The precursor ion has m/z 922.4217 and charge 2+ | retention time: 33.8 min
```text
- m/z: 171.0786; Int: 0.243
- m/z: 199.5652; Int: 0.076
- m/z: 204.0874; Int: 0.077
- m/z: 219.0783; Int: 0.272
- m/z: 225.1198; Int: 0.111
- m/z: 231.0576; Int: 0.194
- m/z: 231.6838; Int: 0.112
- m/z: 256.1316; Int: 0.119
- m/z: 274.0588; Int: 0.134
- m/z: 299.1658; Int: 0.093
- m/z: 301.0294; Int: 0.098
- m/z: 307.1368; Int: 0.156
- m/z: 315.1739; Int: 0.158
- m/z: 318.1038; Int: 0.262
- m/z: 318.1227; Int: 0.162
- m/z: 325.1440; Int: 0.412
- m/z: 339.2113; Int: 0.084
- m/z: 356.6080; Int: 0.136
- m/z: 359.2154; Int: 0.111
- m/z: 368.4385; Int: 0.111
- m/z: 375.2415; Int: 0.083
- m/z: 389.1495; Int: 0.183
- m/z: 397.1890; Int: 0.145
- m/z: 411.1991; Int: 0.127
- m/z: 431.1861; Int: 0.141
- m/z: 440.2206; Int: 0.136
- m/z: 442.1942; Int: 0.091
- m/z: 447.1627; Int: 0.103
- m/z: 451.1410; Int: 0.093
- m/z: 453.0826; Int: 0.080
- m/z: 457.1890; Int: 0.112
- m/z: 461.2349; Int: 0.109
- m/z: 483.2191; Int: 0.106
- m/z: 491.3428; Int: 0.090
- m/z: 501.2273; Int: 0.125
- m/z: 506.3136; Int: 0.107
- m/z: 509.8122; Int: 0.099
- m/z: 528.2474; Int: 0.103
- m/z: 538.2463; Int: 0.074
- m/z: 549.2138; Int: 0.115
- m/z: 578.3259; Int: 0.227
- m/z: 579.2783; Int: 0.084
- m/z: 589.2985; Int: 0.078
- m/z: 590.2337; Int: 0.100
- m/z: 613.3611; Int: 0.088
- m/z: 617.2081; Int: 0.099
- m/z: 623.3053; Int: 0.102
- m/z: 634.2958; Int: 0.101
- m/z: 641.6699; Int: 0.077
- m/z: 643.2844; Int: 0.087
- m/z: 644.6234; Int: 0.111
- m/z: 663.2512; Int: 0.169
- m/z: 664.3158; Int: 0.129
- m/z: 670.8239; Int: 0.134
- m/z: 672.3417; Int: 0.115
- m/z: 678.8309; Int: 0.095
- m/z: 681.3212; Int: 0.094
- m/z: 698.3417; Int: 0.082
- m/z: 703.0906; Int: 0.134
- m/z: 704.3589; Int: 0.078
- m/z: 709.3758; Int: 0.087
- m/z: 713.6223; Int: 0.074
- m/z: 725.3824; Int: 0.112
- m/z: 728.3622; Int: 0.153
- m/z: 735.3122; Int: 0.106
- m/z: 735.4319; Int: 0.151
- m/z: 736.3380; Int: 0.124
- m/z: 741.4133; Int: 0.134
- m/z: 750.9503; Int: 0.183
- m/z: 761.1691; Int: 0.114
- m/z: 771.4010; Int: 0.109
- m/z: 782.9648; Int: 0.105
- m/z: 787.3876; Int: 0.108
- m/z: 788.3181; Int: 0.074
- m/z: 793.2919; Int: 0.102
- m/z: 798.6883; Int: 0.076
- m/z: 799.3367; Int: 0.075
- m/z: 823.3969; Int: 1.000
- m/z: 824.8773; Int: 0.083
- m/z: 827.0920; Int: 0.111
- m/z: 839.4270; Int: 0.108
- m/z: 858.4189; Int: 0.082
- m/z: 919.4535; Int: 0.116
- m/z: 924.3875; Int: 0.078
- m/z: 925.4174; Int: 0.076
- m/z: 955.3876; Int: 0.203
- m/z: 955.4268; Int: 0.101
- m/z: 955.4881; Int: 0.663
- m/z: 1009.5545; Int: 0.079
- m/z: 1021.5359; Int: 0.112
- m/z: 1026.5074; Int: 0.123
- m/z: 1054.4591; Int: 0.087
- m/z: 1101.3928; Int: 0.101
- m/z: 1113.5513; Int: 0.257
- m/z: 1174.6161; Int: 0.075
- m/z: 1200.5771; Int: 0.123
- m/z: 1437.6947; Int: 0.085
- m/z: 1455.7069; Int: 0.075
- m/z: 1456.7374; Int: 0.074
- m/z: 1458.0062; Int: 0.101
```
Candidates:
* DMAAPGTSSAPAPTAGNAEK, probability 90%
PTMs: none; Molecular formula: C75H122N22O30S; Calculated mass: 1842.8418 Da; Explained intensity: 20%; Cleavages seen: 9 of 19; Precursor neutral mass: 1842.829 Da; Order not shown by the fragments: D1-A4, P5-T7, P13-T14, A15-G16, N17-K20
Fragment assignments: 461.2349 y4, 589.2985 y6, 787.3876 y8, 858.4189 y9, 955.4881 y10, 1026.5074 y11, 1113.5513 y12, 1200.5771 y13, 1455.7069 y16, 728.3622 y16++, 389.1495 b4, 501.2273 y5-NH3, 672.3417 y7-H2O, 670.8239 y15-H2O++, 1437.6947 y16-H2O, 219.0783 a2

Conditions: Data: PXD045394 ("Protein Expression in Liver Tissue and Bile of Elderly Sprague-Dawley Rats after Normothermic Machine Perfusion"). The sample was taken from Rattus norvegicus. Sample conditions: strain: Sprague-Dawley; material: liver tissue. Digestion enzyme: trypsin. The spectra were recorded on impact II.